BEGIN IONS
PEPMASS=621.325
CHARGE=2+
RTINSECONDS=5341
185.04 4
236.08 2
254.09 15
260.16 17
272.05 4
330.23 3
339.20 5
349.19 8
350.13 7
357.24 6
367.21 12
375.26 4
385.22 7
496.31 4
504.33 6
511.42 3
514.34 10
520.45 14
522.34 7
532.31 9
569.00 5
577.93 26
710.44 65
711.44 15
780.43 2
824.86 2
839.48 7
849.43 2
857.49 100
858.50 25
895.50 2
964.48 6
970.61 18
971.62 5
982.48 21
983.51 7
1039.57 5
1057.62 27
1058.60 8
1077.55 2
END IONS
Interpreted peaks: 857.49 y7; 710.44 y6; 1057.62 y9; 577.93 y10^2; 858.50 y7 iso1; 982.48 b9; 970.61 y8; 260.16 y2; 711.44 y6 iso1; 254.09 b3-18; 520.45 y9-18^2; 367.21 b4-18; 514.34 b5-18; 532.31 b5; 1058.60 y9 iso1; 522.34 y4; 983.51 b9 iso1; 385.22 b4; 964.48 b9-18; 1039.57 y9-18; 971.62 y8 iso1; 272.05 b3; 185.04 b2; 375.26 y3; 1077.55 b10-18; 849.43 b8-18
Possible identities:
1. SPSLFTSFDIK, probability 99%
Modified residues: none
Formula: C58H88N12O18
Monoisotopic mass: 1240.6340 Da
Explained intensity: 88%
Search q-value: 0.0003
Observed mass: 1240.635 Da
Order not shown by the fragments: T6-S7, I10-K11

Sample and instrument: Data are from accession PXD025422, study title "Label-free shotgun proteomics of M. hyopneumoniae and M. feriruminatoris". Species in the dataset: Mesomycoplasma hyopneumoniae 232 and Mycoplasma feriruminatoris. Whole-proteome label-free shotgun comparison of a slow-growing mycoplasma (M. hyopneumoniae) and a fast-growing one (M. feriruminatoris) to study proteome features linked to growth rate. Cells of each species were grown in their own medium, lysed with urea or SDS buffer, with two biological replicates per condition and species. Conditions of this sample: strain: 232; material: cells; medium: Hayflick medium without glucose with 0.5% sodium pyruvate; time: 48 h growth. Peptides were produced with trypsin as the protease. The instrument was LTQ Orbitrap Velos, and the fragmentation method was CID. Fragment m/z values are accurate only to about 0.5.